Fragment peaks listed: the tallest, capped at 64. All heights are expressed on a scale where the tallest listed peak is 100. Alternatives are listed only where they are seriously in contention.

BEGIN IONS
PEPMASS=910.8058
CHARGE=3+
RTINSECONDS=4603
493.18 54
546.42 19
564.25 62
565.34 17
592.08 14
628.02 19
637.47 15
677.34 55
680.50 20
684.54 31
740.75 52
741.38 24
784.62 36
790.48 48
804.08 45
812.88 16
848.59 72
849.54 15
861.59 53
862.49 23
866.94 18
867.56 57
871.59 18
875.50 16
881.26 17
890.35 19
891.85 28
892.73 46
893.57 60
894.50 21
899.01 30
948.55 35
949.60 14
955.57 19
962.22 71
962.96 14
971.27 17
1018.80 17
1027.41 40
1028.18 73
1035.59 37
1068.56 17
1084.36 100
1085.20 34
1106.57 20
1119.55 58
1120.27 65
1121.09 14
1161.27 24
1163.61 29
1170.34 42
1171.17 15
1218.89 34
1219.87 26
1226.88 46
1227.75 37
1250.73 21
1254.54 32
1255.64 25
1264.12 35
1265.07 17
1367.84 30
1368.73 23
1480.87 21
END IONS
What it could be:
#1 IYGGSQSYVLDAILSGASSALLATMGGK (near certain, 99%)
Chemical formula: C120H196N30O40S; Intensity explained: 61%; Bond coverage: 16 of 27; Neutral mass: 2729.396 Da
Assignments: 493.18 = y5, 564.25 = y6, 565.34 = y6 isotope, 628.02 = b12^2+, 677.34 = y7, 740.75 = b14^2+, 784.62 = b15^2+, 790.48 = y8, 804.08 = b16-H2O^2+, 812.88 = b16^2+, 848.59 = b17^2+, 861.59 = y9, 862.49 = y9 isotope, 891.85 = b18^2+, 948.55 = y10, 949.60 = y10 isotope, 955.57 = b9, 962.22 = b20-H2O^2+, 971.27 = b20^2+, 1027.41 = b21^2+, 1035.59 = y11, 1068.56 = b10, 1084.36 = b22^2+, 1106.57 = y12, 1119.55 = b23^2+, 1161.27 = b24-H2O^2+, 1163.61 = y13, 1170.34 = b24^2+, 1250.73 = y14, 1254.54 = b12, 1255.64 = b12 isotope, 1264.12 = b26^2+, 1367.84 = b13, 1368.73 = b13 isotope, 1480.87 = b14

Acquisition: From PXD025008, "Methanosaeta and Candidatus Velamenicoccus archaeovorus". Experimental condition: run type: fraction series; organism: Methanosaeta and Candidatus Velamenicoccus archaeovorus (enrichment culture); material: cells; medium: methanogenic medium with limonene as carbon source; extract: 10 000 S pellet (10kS cells); fraction: gel slice 02. Proteins were digested with trypsin. Which instrument and fragmentation? LTQ Orbitrap Velos and CID. The fragment scans are low resolution (about ±0.5 m/z).